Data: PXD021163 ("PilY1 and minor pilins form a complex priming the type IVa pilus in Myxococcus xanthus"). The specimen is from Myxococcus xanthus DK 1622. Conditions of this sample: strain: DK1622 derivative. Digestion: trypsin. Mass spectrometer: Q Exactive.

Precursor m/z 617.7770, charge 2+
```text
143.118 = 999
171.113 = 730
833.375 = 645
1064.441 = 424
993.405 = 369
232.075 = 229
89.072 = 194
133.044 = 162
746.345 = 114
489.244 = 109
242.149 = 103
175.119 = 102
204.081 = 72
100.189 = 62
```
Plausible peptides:
* AVAC[Carbamidomethyl]SQENAER: very strong
Molecular formula: C47H79N17O20S
Theoretical neutral mass: 1233.5408 Da
Error: -1.1 ppm
Explained intensity: 94%
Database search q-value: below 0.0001
From protein: Methyltransferase (MXAN_4925, Q1D2P2)
Position in protein: 239-249
Species: Myxococcus xanthus
Observed mass: 1233.539 Da
Annotated peaks:
```text
143.118 = 999 (a2)
171.113 = 730 (b2)
833.375 = 645 (y7)
1064.441 = 424 (y9)
993.405 = 369 (y8)
232.075 = 229 (AC[Carbamidomethyl] internal)
89.072 = 194 (?)
133.044 = 162 (immonium C(cam))
746.345 = 114 (y6)
489.244 = 109 (y4)
242.149 = 103 (b3)
175.119 = 102 (y1)
204.081 = 72 (AC[Carbamidomethyl]-CO internal)
100.189 = 62 (?)
```